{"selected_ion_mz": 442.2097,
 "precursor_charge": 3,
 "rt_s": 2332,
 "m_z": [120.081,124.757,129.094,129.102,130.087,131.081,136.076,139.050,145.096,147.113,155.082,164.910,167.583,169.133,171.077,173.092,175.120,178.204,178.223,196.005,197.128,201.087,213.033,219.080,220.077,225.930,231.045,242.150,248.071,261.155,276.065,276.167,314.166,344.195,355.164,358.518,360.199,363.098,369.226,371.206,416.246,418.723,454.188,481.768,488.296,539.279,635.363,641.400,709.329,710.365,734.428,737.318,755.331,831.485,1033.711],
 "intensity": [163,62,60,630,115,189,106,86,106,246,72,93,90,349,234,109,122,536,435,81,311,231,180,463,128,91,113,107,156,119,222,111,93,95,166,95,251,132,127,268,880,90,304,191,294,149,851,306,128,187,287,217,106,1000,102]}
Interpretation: SC[Carbamidomethyl]DMPVFKNAR
Probability correct: 99%
Alternatives: none
Backbone bonds with an ion: 8 of 10 | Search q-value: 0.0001
Peak identities:
175.120,y1
360.199,y3
488.296,y4
635.363,y5
734.428,y6
831.485,y7
416.246,y7^2
481.768,y8^2
539.279,y9^2
248.071,b2
363.098,b3
220.077,a2
344.195,PVF internal
120.081,imm F

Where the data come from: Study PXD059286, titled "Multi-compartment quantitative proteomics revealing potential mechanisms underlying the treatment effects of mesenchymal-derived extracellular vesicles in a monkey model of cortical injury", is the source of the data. The sample was prepared from Macaca mulatta. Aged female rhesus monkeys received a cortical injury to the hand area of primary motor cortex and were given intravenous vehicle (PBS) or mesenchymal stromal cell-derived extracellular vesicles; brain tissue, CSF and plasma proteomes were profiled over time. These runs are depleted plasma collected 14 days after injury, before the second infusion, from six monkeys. Recorded for this sample: material: depleted plasma; health: cortical injury of primary motor cortex; time: 14 days after injury (before second infusion). Proteolytic enzyme: trypsin. The measurements used Orbitrap Fusion Lumos as the mass spectrometer and HCD for fragmentation.